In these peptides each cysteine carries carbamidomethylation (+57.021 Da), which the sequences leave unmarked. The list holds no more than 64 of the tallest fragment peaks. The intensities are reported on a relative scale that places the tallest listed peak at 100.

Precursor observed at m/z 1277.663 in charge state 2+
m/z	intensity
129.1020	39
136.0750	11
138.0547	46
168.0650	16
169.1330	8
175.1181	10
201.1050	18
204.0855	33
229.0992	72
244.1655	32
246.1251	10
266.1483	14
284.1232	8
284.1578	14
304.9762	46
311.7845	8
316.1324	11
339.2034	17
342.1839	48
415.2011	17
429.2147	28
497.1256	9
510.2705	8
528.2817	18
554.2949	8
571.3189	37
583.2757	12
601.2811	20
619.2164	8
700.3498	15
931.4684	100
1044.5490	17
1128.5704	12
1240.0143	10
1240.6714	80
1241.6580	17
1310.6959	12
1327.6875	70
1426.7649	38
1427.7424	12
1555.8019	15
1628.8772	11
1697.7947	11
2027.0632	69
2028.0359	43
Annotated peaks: 129.1020 y1-18, 201.1050 internal-PM-28, 229.0992 internal-PM, 244.1655 y2, 266.1483 b3-18, 284.1578 b3, 316.1324 internal-SPM, 342.1839 internal-PML, 415.2011 b4, 429.2147 internal-SPML, 510.2705 b5-18, 528.2817 b5, 601.2811 internal-PSSSLE, 931.4684 y9, 1044.5490 y10, 1128.5704 b11, 1240.6714 y12, 1310.6959 y13-17, 1327.6875 y13, 1426.7649 y14, 1555.8019 y15, 2027.0632 y20
Candidates, best first:
1. VSPMLPSSSLEVSPVLPSSSLESPK	0.90
Modified residues: none
Elemental formula: C112H188N26O39S
Calculated mass: 2553.3248 Da
Protein match: Myosin IXb (Myo9b, E9PZW8)
Residues: 1234-1258
Neutral mass: 2553.311 Da
Order not fixed by the main ion series: V1-P3, P6-L10, P14-V15, P17-S23, P24-K25

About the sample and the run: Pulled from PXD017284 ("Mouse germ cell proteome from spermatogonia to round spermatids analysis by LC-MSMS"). The analysed material came from Mus musculus. Sample conditions: material: male germ cells; fraction: fraction 4. Peptides were generated by digestion with trypsin. MS2 spectra: HCD, acquired on Q Exactive HF.